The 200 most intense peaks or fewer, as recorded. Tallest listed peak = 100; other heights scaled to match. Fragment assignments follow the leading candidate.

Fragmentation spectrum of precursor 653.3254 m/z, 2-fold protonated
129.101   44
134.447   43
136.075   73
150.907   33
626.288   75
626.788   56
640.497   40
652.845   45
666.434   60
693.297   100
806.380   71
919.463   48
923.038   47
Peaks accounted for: y6 693.297, y7 806.380, y8 919.463
Shortlist:
1. GTDILLC(+71.04)DTAGR, 35%
2. another sequence or form, 65%
Observed mass: 1304.636 Da

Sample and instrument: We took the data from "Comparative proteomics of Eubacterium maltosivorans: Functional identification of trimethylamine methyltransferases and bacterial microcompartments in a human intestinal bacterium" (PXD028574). Sample origin: Eubacterium maltosivorans. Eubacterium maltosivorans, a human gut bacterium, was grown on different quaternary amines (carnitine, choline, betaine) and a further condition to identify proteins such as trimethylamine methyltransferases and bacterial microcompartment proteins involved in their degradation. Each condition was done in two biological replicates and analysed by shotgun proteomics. Experimental condition: material: cells; medium: basal medium with 2.5 g/L peptone and 2.5 g/L yeast extract; treatment: betaine; dose: 20 mM; time: late exponential phase. Peptides were generated by digestion with trypsin. Instrument: Orbitrap Exploris 480 (fragmentation by HCD).